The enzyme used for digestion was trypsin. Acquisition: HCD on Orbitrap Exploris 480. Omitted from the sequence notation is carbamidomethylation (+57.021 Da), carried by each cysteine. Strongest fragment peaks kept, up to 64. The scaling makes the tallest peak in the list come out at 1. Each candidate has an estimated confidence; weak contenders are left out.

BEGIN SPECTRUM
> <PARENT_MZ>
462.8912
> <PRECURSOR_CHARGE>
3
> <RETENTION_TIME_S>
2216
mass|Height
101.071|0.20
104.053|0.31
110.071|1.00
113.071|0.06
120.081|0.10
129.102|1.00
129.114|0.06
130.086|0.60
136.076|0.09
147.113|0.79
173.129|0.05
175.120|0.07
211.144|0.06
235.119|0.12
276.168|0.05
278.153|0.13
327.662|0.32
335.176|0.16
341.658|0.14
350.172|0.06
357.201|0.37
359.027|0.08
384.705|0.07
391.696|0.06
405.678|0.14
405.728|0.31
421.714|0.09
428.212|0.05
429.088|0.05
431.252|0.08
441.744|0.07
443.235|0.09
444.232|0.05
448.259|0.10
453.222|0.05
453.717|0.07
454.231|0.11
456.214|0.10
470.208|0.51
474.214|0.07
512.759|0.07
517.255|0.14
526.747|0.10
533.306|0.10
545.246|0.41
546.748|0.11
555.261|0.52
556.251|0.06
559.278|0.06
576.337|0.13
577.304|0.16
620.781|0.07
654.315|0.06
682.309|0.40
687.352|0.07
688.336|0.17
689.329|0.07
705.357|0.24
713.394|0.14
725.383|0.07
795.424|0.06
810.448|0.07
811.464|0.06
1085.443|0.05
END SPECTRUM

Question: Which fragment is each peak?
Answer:
* 101.071 = immonium Q
* 104.053 = immonium M
* 110.071 = immonium H
* 129.102 = y1-H2O
* 129.114 = immonium R
* 130.086 = y1-NH3
* 147.113 = y1
* 278.153 = y2
* 335.176 = y3
* 341.658 = b6++
* 421.714 = y7++
* 428.212 = internal QELG
* 448.259 = y4
* 470.208 = b8++
* 474.214 = b4
* 517.255 = a5
* 526.747 = b9++
* 545.246 = b5
* 546.748 = b10-NH3++
* 555.261 = b10++
* 577.304 = y5
* 620.781 = b11++
* 654.315 = a6
* 682.309 = b6
* 687.352 = y6-H2O
* 688.336 = y6-NH3
* 705.357 = y6

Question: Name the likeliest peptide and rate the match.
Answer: GREMAHQELGMK, near certain

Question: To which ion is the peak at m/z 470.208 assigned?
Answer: The peak at m/z 470.208 is the ion b8++, which here means the first 8 residues (GREMAHQE), charge 2+.